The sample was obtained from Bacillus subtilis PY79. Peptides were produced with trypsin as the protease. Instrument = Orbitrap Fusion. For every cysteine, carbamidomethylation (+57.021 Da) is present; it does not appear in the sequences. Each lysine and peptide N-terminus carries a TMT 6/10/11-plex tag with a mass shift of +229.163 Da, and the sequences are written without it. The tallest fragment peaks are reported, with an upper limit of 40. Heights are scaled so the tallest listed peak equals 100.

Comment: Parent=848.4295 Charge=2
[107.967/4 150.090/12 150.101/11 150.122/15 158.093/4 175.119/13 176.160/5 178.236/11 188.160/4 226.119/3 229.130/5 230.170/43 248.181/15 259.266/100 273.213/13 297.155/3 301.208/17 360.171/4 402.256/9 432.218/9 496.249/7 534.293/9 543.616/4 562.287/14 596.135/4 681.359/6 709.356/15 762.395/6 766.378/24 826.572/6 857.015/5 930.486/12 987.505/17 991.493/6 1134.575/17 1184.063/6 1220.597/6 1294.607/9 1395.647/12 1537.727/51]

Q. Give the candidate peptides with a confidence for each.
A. ATCFGPAGATGVMAR - 99%

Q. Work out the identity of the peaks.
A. 158.093 = y1-NH3, 175.119 = y1, 226.119 = int(GPA), 229.130 = y2-NH3, 230.170 = cleaved tag, 273.213 = a1, 297.155 = int(PAGA), 301.208 = b1, 360.171 = y3-NH3, 402.256 = b2, 534.293 = a3, 562.287 = b3, 681.359 = a4, 709.356 = b4, 762.395 = y8, 766.378 = b5, 930.486 = y10, 987.505 = y11, 991.493 = b8, 1134.575 = y12, 1220.597 = b11, 1294.607 = y13, 1395.647 = y14

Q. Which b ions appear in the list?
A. b1, b2, b3, b4, b5, b8 and b11.

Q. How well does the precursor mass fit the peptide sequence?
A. Error in ppm: +0.5 (calculated m/z 848.4290).

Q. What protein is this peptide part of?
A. Probable cytosol aminopeptidase (pepA, O32106), residues 469 to 483.

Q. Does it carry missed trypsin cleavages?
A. There are none.